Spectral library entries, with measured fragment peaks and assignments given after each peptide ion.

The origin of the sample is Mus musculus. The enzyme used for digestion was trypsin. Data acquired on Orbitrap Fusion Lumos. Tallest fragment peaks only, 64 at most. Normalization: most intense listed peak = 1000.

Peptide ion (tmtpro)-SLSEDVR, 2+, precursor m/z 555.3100
peak 110.071 83 | peak 112.087 21 (imm. R-NH3) | peak 115.086 32 |
peak 116.070 42 | peak 120.081 16 | peak 142.097 62 |
peak 149.094 15 | peak 157.108 20 (y1-H2O) | peak 158.092 131 (y1-NH3) |
peak 166.173 14 | peak 173.149 18 | peak 175.119 449 (y1) |
peak 181.588 21 | peak 184.583 12 | peak 187.107 35 |
peak 197.677 12 | peak 201.122 27 (int(LS)) | peak 216.181 12 |
peak 217.081 17 (int(SE)) | peak 228.154 15 | peak 230.170 66 |
peak 232.865 14 | peak 233.165 18 | peak 239.084 13 |
peak 239.150 14 | peak 240.134 21 | peak 245.076 21 (int(ED)) |
peak 247.669 13 | peak 255.145 15 | peak 257.160 117 (y2-NH3) |
peak 274.187 1000 (y2) | peak 288.202 18 | peak 303.198 16 |
peak 305.214 53 (intact tag) | peak 310.160 12 | peak 313.773 12 |
peak 319.192 18 | peak 321.209 19 | peak 332.109 52 (int(SED)) |
peak 361.758 13 | peak 372.189 21 (y3-NH3) | peak 389.215 32 (y3) |
peak 390.303 32 | peak 392.246 68 (b1) | peak 418.297 34 |
peak 433.271 15 | peak 445.192 18 (int(LSED)) | peak 451.320 22 |
peak 505.331 44 (b2) | peak 538.262 15 | peak 592.363 41 (b3) |
peak 597.759 16 | peak 682.311 15 | peak 714.777 16 |
peak 718.371 14 (y6) | peak 721.406 22 (b4) | peak 827.383 13 |
peak 836.431 122 (b5) | peak 935.468 24 | peak 937.469 33 |
peak 949.476 72 | peak 951.485 38 | peak 952.486 140 |
peak 954.490 170
Reliability: confident, 98%

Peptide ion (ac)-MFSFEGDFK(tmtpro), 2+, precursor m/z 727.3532
peak 110.071 79 | peak 120.080 944 (imm. F) | peak 136.075 218 |
peak 146.063 71 (a1) | peak 159.091 74 | peak 174.058 105 (b1) |
peak 175.119 69 | peak 199.107 69 | peak 207.112 257 |
peak 217.097 382 | peak 227.102 137 | peak 228.134 69 |
peak 230.170 311 | peak 235.107 187 | peak 249.123 71 |
peak 277.118 125 | peak 285.155 115 | peak 305.214 298 (intact tag) |
peak 321.126 258 (b2) | peak 323.225 70 | peak 324.158 194 |
peak 388.287 125 | peak 390.148 451 (b3-H2O) | peak 390.303 70 |
peak 406.262 143 | peak 408.158 93 (b3) | peak 418.298 248 |
peak 420.241 118 | peak 451.319 1000 (y1) | peak 477.299 178 |
peak 491.293 124 | peak 519.346 405 | peak 548.372 156 |
peak 552.367 80 | peak 564.403 112 | peak 567.309 216 |
peak 580.361 102 | peak 590.419 94 | peak 598.388 386 (y2) |
peak 600.404 132 | peak 604.376 181 | peak 612.367 122 |
peak 618.414 689 | peak 638.347 78 | peak 640.362 264 |
peak 653.414 80 | peak 697.335 98 | peak 699.398 90 |
peak 713.413 104 (y3) | peak 722.389 128 | peak 731.497 263 |
peak 732.500 430 | peak 751.426 82 | peak 770.435 416 (y4) |
peak 779.388 852 | peak 806.418 70 | peak 881.462 68 (y5-H2O) |
peak 892.472 121 | peak 893.474 141 | peak 899.476 173 (y5) |
peak 963.508 169 | peak 964.512 230 | peak 1006.496 149 |
peak 1062.576 75
Reliability: confident, 99%